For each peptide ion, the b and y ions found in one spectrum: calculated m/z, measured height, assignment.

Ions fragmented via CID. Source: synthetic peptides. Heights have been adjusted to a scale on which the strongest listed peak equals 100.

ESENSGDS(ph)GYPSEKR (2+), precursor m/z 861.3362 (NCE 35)
303.21 = 13 "y2", 432.26 = 4 "y3"
460.17 = 1 "b4", 502.22 = 3 "y8^2"
519.29 = 5 "y4", 547.20 = 2 "b5"
559.73 = 1 "y9^2", 616.34 = 100 "y5"
631.76 = 6 "y11^2", 688.78 = 21 "y12^2"
719.25 = 12 "b7", 753.30 = 6 "y13^2"
774.28 = 2 "b14^2", 779.40 = 15 "y6"
796.81 = 39 "y14^2", 836.43 = 38 "y7"
886.25 = 2 "b8", 943.27 = 1 "b9"
1003.42 = 32 "y8", 1106.33 = 6 "b10"
1118.45 = 4 "y9", 1175.47 = 4 "y10"
1262.50 = 4 "y11", 1419.46 = 2 "b13"
1547.55 = 2 "b14"

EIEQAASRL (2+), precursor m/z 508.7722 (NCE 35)
243.13 = 7 "b2", 288.20 = 14 "y2"
323.19 = 5 "y6^2", 372.18 = 4 "b3"
375.24 = 41 "y3", 387.71 = 15 "y7^2"
443.22 = 100 "b8^2", 444.25 = 28 "y8^2"
446.27 = 52 "y4", 500.24 = 86 "b4"
517.31 = 31 "y5", 571.27 = 10 "b5"
642.31 = 7 "b6", 645.37 = 15 "y6"
729.34 = 3 "b7", 774.41 = 15 "y7"
885.44 = 9 "b8"

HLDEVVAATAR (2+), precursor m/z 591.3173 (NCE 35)
175.12 = 3 "y1", 246.16 = 1 "y2"
251.15 = 36 "b2", 347.20 = 3 "y3"
366.18 = 7 "b3", 408.73 = 1 "y8^2"
418.24 = 7 "y4", 466.25 = 2 "y9^2"
468.74 = 2 "b9^2", 489.28 = 13 "y5"
495.22 = 11 "b4", 504.26 = 2 "b10^2"
522.79 = 1 "y10^2", 687.41 = 16 "y7"
693.36 = 8 "b6", 764.39 = 5 "b7"
816.46 = 21 "y8", 835.43 = 3 "b8"
931.48 = 100 "y9", 936.48 = 2 "b9"
1007.52 = 4 "b10", 1044.57 = 20 "y10"

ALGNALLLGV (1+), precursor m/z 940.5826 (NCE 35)
427.23 = 4 "b5", 514.36 = 4 "y5"
540.31 = 14 "b6", 653.40 = 31 "b7"
756.46 = 6 "y8", 766.48 = 100 "b8"
823.50 = 41 "b9"